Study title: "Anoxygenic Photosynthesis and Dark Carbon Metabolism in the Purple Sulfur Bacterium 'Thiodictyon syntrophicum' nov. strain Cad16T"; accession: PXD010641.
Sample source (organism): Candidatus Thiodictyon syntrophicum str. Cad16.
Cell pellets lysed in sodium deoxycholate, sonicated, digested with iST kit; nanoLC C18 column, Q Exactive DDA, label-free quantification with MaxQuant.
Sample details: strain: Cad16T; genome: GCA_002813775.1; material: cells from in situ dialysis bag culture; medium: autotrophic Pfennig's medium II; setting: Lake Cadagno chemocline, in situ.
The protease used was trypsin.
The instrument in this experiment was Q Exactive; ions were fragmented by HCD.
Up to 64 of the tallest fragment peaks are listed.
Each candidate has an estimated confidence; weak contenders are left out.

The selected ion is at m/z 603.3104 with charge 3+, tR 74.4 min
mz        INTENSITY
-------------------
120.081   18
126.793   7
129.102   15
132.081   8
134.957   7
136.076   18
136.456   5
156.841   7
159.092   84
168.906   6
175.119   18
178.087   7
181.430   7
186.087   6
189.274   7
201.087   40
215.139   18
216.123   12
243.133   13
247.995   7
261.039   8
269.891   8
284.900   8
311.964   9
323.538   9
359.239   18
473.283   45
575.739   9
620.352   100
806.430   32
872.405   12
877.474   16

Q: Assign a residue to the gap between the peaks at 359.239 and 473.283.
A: The gap is 114.044, which matches asparagine (N), residue mass 114.043.

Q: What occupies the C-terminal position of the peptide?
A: Arginine [R].

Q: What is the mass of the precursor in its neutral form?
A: Multiplying (m/z − 1.00728) by 3 gives a neutral mass of 1806.909 Da.

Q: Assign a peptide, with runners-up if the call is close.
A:
1) ELKPANYDAWFNAIR: 0.99

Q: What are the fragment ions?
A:
- 120.08: immonium F
- 136.08: immonium Y
- 159.09: immonium W
- 175.12: y1
- 186.09: internal-AN
- 215.14: a2
- 243.13: b2
- 359.24: y3
- 473.28: y4
- 620.35: y5
- 806.43: y6
- 877.47: y7

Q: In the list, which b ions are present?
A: b2.